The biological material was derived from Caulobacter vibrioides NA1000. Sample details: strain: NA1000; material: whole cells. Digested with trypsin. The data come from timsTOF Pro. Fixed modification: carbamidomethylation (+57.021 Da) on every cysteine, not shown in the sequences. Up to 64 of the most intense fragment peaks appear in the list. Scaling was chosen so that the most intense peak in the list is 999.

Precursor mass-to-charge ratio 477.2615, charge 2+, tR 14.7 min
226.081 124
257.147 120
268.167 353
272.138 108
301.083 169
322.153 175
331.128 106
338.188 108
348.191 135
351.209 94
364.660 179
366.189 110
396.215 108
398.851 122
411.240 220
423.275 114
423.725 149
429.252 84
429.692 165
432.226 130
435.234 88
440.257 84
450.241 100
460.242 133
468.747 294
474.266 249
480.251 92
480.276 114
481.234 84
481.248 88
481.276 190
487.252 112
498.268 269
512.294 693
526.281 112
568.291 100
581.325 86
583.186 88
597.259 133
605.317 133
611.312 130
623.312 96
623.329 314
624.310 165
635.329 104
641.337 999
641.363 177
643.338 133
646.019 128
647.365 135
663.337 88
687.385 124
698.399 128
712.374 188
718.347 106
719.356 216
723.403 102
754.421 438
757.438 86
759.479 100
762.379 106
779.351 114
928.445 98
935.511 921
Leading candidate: QAIETHVR
How sure: firm
Also possible: none found
Elemental formula: C40H68N14O13; Precursor error: -0.6 ppm; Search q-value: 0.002; Protein's organism: Caulobacter vibrioides; Measured neutral mass: 952.508 Da; Stretches of unproven order: Q1-A2, H6-R8
Fragment ions:
411.240: y(3)+
512.294: y(4)+
641.337: y(5)+
754.421: y(6)+
623.329: y(5)-H2O+
624.310: y(5)-NH3+
762.379: b(7)-NH3+
468.747: precursor-NH3++